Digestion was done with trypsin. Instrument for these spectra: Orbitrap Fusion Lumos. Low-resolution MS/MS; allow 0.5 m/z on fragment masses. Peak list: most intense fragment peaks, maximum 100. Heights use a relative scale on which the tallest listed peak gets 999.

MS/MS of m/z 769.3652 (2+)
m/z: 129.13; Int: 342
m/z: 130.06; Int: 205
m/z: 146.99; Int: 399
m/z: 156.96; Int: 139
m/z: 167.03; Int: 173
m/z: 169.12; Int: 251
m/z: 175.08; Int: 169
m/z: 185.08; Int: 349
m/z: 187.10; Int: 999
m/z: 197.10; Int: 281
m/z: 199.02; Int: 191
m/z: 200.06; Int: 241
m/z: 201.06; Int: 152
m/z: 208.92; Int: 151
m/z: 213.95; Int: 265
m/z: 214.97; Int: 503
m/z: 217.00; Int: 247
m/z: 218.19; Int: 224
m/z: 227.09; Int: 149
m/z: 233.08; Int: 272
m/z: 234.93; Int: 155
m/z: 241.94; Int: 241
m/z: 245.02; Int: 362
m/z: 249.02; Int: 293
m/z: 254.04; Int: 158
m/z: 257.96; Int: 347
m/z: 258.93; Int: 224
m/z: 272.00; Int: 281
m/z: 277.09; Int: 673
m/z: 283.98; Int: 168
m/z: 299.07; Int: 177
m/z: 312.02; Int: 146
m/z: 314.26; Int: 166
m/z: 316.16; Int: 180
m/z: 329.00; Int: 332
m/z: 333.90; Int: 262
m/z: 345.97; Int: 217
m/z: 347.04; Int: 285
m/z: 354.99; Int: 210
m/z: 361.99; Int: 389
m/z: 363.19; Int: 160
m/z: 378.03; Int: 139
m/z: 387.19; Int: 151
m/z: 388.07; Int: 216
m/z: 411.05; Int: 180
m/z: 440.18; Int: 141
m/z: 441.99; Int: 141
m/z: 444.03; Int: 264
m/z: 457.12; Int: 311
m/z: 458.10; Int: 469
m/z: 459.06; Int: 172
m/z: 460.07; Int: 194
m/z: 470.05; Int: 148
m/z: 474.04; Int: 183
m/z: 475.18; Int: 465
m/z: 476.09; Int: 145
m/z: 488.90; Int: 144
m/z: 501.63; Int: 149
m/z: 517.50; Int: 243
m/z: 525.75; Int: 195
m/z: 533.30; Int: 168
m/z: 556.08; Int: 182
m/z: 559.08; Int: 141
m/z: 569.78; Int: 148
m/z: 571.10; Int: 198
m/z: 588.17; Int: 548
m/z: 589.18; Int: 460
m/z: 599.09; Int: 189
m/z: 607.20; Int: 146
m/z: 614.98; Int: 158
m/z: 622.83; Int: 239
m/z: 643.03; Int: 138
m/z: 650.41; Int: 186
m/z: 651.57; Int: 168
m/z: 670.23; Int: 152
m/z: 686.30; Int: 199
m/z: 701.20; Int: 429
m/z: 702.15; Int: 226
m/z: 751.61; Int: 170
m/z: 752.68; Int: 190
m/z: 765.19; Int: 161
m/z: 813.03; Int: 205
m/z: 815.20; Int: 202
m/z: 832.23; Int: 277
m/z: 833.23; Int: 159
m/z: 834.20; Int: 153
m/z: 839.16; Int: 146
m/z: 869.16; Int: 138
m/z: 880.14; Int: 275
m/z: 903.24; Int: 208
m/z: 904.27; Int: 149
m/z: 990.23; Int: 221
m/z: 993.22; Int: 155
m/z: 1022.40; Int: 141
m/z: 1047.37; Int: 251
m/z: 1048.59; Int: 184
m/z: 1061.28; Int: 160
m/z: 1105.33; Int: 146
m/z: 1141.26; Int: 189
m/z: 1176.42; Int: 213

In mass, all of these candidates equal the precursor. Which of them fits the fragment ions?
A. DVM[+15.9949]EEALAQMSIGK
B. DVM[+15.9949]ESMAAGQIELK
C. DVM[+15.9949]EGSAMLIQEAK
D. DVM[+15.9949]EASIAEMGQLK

The answer is C. Ion matches (b and y): 7 for A, 6 for B, 14 for C and 9 for D.

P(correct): 0.99
Peak assignments:
| m/z | ion |
|---|---|
| 146.99 | y1 |
| 187.10 | a2 |
| 214.97 | b2 |
| 329.00 | y3-H2O |
| 347.04 | y3 |
| 361.99 | b3 |
| 457.12 | y4-H2O |
| 458.10 | y4-NH3 |
| 459.06 | y4-NH3 M+1 |
| 475.18 | y4 |
| 476.09 | y4 M+1 |
| 588.17 | y5 |
| 607.20 | a6 |
| 701.20 | y6 |
| 702.15 | y6 M+1 |
| 832.23 | y7 |
| 833.23 | y7 M+1 |
| 903.24 | y8 |
| 904.27 | y8 M+1 |
| 1047.37 | y10 |
| 1176.42 | y11 |